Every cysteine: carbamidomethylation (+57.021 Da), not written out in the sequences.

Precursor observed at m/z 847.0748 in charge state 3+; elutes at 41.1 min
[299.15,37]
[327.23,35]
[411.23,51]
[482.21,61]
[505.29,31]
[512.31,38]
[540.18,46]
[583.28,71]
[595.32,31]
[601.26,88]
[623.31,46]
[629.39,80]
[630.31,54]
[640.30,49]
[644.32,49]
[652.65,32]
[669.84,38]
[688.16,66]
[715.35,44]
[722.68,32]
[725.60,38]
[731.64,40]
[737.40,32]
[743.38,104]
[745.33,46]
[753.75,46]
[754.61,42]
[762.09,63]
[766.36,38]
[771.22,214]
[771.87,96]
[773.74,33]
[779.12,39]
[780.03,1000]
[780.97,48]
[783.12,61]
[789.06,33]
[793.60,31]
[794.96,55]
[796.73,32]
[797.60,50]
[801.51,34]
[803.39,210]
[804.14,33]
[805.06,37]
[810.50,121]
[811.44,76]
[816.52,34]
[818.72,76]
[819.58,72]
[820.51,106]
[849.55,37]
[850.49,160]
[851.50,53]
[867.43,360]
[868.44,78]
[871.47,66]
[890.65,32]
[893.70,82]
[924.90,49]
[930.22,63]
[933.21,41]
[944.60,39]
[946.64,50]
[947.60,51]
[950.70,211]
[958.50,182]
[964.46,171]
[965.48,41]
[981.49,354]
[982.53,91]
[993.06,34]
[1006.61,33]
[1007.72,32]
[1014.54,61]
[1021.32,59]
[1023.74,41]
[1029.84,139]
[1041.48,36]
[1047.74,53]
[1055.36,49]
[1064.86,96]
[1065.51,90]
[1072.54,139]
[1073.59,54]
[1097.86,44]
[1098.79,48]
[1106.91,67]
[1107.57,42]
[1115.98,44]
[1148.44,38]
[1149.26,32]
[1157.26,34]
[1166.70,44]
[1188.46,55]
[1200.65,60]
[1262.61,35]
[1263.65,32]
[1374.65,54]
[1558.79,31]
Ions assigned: [(411.23, "y3"), (482.21, "y4"), (629.39, "y5"), (743.38, "y6"), (871.47, "y7"), (958.50, "y8"), (1072.54, "y9"), (1200.65, "y10"), (601.26, "y10++"), (644.32, "y11++"), (1374.65, "y12"), (1558.79, "y14"), (780.03, "y14++"), (893.70, "y16++"), (950.70, "y17++"), (1014.54, "y18++"), (327.23, "b3"), (512.31, "b5"), (640.30, "b6"), (867.43, "b8"), (981.49, "b9"), (583.28, "b11++"), (1029.84, "b19++"), (1064.86, "b20++"), (623.31, "b6-NH3"), (737.40, "b7-NH3"), (850.49, "b8-NH3"), (964.46, "b9-NH3"), (771.22, "y14-H2O++ or y14-NH3++"), (851.50, "b8-NH3 isotope"), (868.44, "b8 isotope"), (965.48, "b9-NH3 isotope"), (982.53, "b9 isotope"), (1073.59, "y9 isotope")]
Call: VAK[+27.9949]NAQNINPSSSQNSQNFATYK
Assignment confidence: possible, 55%
Close rivals: [+27.9949]-VAKNAQNINPSSSQNSQNFATYK [unlikely, 30%]
The doubt is over which residue is modified.
From protein: Glutamate receptor 2 (Gria2, P23819)
Position in protein: 848-870
Observed mass: 2538.203 Da

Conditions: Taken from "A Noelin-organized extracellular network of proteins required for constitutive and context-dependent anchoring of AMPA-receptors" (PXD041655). Species listed for the study: Mus musculus and Rattus norvegicus. For digestion, trypsin was used. Method used for fragmentation: CID. Fragment tolerance: 0.5 m/z.